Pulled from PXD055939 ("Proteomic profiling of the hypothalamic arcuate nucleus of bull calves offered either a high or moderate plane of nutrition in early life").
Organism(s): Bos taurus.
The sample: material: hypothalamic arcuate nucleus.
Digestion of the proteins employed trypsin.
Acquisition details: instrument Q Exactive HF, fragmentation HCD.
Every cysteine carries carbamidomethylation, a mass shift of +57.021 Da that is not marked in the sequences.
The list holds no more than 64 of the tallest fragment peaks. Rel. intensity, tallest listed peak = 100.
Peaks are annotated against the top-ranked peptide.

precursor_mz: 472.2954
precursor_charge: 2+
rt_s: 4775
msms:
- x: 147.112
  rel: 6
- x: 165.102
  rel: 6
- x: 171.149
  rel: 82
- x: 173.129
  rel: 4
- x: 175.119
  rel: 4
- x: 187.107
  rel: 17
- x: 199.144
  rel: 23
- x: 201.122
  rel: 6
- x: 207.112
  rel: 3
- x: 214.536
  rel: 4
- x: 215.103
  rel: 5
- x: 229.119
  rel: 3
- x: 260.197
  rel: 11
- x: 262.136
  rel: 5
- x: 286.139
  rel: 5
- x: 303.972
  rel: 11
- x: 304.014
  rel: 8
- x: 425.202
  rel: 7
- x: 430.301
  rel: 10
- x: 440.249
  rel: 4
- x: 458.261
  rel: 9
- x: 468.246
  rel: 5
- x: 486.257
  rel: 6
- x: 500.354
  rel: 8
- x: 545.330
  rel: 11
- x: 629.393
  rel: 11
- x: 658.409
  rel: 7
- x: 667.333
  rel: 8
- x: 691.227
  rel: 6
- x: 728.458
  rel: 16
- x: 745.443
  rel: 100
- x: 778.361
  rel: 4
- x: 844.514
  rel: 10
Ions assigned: 147.11 is y1, 171.15 is a2, 173.13 is int. SL-CO, 187.11 is int. VS, 199.14 is b2, 201.12 is int. SL, 229.12 is int. LD, 260.20 is y2, 286.14 is int. LDG, 430.30 is y4, 545.33 is y5, 658.41 is y6, 745.44 is y7, 844.51 is y8
Peptide call: VVSLDGLLK [almost certain]
Theoretical neutral mass: 942.5750 Da; Error: +1.3 ppm; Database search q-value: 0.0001; From protein: Tachykinin-3 (TAC3, P08858); Residues: 59-67; Neutral mass: 942.576 Da; Order not fixed by the main ion series: G6-L7